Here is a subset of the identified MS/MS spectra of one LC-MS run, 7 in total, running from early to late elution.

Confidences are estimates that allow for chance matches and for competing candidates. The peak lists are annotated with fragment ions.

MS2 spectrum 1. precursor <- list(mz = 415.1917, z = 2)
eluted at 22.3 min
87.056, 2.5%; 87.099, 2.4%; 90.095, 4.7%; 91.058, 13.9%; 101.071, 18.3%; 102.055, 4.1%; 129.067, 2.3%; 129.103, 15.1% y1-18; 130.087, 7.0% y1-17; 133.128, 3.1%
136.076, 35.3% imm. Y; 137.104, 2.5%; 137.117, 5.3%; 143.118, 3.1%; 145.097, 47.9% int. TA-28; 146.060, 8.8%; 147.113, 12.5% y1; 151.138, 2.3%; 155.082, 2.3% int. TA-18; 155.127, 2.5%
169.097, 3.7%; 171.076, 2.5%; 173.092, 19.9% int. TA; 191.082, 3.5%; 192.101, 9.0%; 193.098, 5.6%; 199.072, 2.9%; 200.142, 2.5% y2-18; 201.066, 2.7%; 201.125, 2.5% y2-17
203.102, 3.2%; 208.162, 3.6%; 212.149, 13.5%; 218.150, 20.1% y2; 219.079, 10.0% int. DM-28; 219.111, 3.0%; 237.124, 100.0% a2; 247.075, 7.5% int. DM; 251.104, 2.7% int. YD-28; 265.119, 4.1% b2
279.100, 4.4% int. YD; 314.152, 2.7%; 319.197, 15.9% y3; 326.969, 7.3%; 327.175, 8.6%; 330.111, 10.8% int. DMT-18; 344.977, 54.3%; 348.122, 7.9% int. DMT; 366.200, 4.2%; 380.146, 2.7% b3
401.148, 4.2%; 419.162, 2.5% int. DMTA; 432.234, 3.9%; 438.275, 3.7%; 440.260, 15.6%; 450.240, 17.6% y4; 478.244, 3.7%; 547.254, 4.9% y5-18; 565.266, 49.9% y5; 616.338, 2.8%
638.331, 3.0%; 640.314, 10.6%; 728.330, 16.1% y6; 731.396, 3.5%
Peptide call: TYDMTAK
How sure: 99%
Runners-up: nothing close
PTMs: none
Precursor mass error: +0.1 ppm
Backbone bonds with an ion: 6 of 6
Source protein: Intermembrane lipid transfer protein VPS13C (VPS13C, Q709C8)
Location: 1465-1471
Stretches of unproven order: none

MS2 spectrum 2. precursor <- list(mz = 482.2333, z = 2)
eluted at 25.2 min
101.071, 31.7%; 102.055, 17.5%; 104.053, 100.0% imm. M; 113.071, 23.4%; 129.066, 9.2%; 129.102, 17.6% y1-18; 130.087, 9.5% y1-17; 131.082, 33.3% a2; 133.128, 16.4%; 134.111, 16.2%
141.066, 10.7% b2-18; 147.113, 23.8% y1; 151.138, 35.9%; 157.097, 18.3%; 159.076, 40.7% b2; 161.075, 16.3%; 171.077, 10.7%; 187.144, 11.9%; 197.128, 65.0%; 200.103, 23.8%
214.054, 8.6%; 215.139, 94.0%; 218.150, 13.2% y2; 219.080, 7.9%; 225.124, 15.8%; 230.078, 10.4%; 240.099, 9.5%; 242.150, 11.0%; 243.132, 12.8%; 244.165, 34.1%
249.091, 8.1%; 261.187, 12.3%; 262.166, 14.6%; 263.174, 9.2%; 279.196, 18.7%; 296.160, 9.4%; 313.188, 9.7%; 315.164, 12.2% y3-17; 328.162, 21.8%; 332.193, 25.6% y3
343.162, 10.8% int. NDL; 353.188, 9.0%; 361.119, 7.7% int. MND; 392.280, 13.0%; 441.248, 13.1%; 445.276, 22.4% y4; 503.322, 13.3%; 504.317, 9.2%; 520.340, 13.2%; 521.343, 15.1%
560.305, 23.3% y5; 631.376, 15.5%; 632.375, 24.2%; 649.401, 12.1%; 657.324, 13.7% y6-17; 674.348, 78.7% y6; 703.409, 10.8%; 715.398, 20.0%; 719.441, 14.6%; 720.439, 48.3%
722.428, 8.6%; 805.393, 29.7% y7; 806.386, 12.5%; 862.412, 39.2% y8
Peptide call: TGMNDLNAK
How sure: 99%
Runners-up: nothing close
PTMs: none
Precursor mass error: +3.0 ppm
Backbone bonds with an ion: 8 of 8
Source protein: Poly(ADP-ribose) glycohydrolase (PARG, Q86W56)
Location: 377-385
Stretches of unproven order: none

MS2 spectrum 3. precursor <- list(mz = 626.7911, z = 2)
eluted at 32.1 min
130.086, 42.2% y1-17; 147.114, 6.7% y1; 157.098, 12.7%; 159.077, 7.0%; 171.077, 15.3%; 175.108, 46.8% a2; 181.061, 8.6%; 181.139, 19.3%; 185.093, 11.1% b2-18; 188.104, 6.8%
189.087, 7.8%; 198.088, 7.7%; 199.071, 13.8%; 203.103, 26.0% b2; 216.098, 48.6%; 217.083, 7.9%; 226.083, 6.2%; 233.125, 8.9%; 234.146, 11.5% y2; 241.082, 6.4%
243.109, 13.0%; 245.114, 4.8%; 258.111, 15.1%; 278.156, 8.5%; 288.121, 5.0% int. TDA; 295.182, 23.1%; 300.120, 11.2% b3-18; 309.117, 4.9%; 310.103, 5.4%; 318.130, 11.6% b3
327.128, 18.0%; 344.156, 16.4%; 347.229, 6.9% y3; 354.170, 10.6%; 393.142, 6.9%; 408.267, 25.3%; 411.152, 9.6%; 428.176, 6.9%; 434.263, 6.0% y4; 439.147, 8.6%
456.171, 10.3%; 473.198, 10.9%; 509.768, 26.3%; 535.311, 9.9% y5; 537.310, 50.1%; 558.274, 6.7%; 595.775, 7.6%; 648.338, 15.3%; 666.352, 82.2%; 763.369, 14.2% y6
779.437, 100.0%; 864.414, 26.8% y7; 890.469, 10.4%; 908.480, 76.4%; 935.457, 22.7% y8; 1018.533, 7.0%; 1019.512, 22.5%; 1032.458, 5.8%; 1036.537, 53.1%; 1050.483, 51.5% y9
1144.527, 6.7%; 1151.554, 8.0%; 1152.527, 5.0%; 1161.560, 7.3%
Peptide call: TTDATC[+125.0477]TSLSK
How sure: 90%
Runners-up: nothing close
Source protein: F-box/LRR-repeat protein 20 (FBXL20, Q96IG2)
Location: 130-140

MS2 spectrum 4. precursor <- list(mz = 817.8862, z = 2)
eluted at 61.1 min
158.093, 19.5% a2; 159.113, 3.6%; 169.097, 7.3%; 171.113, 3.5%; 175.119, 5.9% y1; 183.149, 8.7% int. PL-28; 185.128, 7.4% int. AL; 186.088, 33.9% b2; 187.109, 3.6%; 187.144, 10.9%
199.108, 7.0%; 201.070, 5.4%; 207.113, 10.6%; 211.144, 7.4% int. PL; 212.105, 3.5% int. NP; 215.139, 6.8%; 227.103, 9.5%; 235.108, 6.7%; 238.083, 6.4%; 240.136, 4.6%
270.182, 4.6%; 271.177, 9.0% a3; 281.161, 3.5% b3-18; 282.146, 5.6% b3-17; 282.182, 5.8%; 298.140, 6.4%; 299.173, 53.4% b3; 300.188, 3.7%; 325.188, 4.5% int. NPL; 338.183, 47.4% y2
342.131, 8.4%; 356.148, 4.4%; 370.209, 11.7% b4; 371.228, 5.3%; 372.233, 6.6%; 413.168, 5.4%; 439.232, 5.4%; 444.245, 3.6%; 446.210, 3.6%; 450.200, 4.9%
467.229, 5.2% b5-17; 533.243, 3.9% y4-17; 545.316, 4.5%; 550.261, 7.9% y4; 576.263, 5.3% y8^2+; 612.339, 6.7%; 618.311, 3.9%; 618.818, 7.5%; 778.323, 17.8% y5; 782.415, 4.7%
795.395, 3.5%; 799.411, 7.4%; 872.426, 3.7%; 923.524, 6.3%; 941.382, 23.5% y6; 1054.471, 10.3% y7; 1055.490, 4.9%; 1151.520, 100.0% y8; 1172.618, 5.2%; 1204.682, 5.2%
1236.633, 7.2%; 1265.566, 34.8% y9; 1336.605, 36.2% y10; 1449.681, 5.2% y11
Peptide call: NALANPLYC[+125.0477]PDYR
How sure: 90%
Runners-up: nothing close
Source protein: Cytochrome b-c1 complex subunit 2, mitochondrial (UQCRC2, P22695)
Location: 184-196

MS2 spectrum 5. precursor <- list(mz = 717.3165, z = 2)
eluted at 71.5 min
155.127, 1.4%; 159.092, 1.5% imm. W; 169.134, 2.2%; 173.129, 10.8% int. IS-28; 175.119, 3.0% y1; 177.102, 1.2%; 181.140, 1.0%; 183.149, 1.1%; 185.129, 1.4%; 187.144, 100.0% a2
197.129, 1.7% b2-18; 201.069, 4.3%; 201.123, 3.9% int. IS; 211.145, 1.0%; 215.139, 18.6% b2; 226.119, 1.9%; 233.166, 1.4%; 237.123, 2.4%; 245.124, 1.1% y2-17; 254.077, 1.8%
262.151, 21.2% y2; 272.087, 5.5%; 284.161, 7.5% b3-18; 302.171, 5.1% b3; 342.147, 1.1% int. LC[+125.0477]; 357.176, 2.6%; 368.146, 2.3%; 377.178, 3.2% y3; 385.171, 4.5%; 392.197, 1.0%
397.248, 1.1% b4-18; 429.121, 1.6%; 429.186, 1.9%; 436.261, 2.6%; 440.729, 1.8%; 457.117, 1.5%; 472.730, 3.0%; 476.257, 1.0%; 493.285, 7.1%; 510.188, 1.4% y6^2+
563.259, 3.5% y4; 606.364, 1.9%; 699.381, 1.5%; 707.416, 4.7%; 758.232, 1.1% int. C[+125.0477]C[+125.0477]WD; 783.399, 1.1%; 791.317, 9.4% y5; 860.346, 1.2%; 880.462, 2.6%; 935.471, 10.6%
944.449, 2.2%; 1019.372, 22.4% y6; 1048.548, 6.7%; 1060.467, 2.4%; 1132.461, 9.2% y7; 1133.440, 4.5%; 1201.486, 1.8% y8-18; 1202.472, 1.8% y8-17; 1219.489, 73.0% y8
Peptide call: TISLC[+125.0477]C[+125.0477]WDSR
How sure: 90%
Runners-up: nothing close
Source protein: Cleavage stimulation factor subunit 1 (CSTF1, Q05048)
Location: 375-384

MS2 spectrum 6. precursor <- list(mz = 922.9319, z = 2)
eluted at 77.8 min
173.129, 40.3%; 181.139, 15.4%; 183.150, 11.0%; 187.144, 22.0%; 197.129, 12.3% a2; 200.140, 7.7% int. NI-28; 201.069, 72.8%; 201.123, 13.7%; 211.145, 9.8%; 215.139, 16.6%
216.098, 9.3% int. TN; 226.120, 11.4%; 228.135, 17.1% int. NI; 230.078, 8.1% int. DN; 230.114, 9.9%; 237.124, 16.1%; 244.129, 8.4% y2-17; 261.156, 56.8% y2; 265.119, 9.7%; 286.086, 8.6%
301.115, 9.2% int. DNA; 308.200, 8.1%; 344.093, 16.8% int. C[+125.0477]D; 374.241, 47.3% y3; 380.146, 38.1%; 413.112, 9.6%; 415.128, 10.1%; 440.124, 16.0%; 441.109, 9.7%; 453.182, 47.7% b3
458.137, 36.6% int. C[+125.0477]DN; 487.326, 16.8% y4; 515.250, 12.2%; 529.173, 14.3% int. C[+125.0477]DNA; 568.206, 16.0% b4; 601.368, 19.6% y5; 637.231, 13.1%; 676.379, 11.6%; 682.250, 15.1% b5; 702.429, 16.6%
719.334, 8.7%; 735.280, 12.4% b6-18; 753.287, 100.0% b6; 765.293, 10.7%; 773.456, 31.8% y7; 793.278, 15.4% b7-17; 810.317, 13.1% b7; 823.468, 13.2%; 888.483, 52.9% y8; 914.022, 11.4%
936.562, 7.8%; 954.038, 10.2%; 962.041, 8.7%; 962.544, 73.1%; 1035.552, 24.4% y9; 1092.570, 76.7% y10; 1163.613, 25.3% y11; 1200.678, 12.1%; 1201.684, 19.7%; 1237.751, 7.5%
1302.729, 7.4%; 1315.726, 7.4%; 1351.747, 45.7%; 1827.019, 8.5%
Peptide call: [-17.0265]-QLC[+125.0477]DNAGFDATNILNK
How sure: 90%
Runners-up: nothing close
Source protein: T-complex protein 1 subunit eta (CCT7, Q99832)
Location: 448-463

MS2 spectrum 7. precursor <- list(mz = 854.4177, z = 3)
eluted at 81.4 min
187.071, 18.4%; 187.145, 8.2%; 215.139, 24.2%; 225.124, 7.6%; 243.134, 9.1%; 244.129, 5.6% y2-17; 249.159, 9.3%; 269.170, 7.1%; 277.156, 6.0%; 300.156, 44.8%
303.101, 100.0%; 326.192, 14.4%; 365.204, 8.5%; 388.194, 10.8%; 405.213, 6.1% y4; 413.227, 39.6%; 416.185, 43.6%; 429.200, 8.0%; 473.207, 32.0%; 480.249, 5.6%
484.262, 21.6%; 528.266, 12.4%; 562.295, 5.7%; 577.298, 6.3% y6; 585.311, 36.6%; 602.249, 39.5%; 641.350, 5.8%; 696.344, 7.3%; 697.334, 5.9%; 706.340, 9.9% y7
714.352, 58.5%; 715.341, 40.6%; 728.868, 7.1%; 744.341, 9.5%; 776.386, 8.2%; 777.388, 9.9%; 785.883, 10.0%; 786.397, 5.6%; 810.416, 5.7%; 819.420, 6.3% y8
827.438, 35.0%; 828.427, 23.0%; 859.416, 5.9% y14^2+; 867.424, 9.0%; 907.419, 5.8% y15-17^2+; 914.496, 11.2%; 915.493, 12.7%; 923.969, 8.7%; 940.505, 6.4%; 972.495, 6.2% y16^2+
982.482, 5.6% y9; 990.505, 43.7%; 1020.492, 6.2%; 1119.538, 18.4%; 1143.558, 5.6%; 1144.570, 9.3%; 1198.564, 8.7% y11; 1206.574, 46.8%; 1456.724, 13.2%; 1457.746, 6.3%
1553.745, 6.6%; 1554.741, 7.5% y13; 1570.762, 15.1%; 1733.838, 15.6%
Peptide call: (ac)-M(ox)ELGELLYNK(gg)SEYIETASGNK
How sure: 90%
Runners-up: nothing close
PTMs: acetylation on the N-terminus, oxidation on M1 and a diglycine remnant of ubiquitin on K10
Precursor mass error: +12.1 ppm
Backbone bonds with an ion: 9 of 20
Source protein: Dynactin subunit 5 (DCTN5, Q9BTE1)
Location: 1-21
Stretches of unproven order: M1-E5, N9-K10, S11-E12, T16-A17, S18-K21

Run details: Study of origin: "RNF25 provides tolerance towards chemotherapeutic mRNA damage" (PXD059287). The sample comes from Homo sapiens. Sample details: strain: HAP1; material: cells; dose: 5 µM; time: 4 hours; extract: diGly (ubiquitin remnant) peptide enrichment. Digestion protease: trypsin. Spectra were acquired by HCD fragmentation; the instrument was Q Exactive Plus.